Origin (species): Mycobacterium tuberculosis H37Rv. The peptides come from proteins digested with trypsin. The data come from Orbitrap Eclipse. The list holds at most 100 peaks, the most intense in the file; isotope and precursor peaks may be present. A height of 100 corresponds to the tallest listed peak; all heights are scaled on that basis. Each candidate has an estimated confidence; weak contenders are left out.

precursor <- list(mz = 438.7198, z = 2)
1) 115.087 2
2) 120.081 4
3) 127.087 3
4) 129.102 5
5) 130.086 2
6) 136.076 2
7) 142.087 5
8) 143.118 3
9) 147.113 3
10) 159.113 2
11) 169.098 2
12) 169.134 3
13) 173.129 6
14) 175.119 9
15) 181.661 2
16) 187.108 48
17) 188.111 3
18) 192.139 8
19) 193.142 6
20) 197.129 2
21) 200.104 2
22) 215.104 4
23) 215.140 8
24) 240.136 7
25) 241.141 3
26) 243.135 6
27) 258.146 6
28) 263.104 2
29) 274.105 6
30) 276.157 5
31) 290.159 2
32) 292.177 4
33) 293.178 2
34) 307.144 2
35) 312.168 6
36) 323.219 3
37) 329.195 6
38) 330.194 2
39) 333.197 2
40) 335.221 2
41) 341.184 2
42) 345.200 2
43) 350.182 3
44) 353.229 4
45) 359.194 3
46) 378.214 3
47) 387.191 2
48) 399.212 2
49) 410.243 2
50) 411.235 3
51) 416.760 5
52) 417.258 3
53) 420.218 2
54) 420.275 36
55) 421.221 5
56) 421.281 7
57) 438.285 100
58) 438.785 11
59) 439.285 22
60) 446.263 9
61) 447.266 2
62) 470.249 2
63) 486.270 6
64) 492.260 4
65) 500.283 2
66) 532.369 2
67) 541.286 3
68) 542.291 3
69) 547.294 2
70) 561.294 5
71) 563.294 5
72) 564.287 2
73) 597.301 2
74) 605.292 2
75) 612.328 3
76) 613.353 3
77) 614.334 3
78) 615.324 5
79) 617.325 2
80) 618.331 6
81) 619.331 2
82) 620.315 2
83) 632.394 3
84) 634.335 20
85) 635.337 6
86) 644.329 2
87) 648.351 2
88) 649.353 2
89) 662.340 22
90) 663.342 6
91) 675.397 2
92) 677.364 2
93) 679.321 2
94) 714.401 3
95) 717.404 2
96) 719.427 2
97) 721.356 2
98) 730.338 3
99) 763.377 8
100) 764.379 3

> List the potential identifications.
DVTDGLEK (confidence 99%)

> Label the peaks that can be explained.
m/z 147.11: y(1)
m/z 276.16: y(2)
m/z 446.26: y(4)
m/z 561.29: y(5)
m/z 662.34: y(6)
m/z 215.10: b(2)
m/z 129.10: y(1)-H2O
m/z 130.09: y(1)-NH3
m/z 258.15: y(2)-H2O
m/z 644.33: y(6)-H2O
m/z 187.11: a(2)
m/z 274.11: internal TDG
m/z 387.19: internal TDGL
m/z 188.11: a(2) isotope
m/z 447.27: y(4) isotope
m/z 663.34: y(6) isotope
Probably co-isolated: VDQDELAAASHR (3+, m/z 437.88): y(1) 175.12, y(3) 399.21, y(4) 470.25, y(5) 541.29, y(6) 612.33